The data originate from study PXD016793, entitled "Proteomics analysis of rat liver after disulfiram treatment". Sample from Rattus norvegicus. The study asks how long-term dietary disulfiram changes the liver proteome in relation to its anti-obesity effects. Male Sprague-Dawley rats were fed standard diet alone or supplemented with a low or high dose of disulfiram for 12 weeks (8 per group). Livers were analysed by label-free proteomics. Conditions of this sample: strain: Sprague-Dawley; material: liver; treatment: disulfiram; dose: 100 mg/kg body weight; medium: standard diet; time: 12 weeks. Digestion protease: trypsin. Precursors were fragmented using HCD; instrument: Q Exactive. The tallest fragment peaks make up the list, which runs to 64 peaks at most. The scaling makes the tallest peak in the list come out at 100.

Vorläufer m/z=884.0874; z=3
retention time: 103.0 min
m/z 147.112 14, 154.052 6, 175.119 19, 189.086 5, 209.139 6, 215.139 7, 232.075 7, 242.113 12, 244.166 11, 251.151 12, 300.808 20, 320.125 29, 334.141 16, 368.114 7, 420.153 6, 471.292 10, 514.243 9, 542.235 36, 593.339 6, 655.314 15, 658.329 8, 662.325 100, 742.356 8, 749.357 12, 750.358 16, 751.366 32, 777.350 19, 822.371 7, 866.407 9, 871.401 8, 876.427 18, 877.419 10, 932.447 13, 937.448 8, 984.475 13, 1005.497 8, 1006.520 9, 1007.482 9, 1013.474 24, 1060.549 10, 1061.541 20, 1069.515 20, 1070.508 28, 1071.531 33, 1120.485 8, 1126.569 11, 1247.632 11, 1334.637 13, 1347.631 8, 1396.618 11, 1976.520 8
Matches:
1. (+27.99)-GTFAHLSELHC(+57.02)DKLHVDPENFR (probable)
Modified residues: formylation on the N-terminus and carbamidomethylation on C11 | Calculated mass: 2649.2394 Da | Backbone bonds with an ion: 13 of 21 | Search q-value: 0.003
Matched peaks:
  662.325 y5
  542.235 b5
  1013.474 y8
  777.350 y6
  175.119 y1
  876.427 y7
  334.141 b3
  655.314 b6
  984.475 b9
  1126.569 y9
  1396.618 b12
  514.243 a5
  871.401 b8
  937.448 b16(2+)
  742.356 b7